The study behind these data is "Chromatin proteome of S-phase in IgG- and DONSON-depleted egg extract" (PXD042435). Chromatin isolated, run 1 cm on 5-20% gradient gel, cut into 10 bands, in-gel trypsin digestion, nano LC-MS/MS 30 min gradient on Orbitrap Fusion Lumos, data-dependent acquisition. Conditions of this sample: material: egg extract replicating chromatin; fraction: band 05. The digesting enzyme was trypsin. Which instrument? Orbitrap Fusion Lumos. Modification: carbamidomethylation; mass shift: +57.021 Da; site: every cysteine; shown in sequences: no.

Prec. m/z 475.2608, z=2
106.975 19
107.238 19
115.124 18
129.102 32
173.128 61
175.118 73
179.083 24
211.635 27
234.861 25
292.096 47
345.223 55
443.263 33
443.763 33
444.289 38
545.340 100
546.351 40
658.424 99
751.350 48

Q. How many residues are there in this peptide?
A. 9 residues long.

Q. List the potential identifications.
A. SGM[Oxidation]LTVVAR (near certain)

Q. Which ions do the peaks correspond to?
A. y1 = 175.118 | b3 = 292.096 | y3 = 345.223 | prec-CH4SO²⁺ = 443.263 | prec-CH4SO²⁺ M+1 = 443.763 | y4 = 444.289 | y5 = 545.340 | y6 = 658.424

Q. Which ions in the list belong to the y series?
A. y1, y3, y4, y5 and y6.

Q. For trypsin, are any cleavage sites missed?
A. There are none.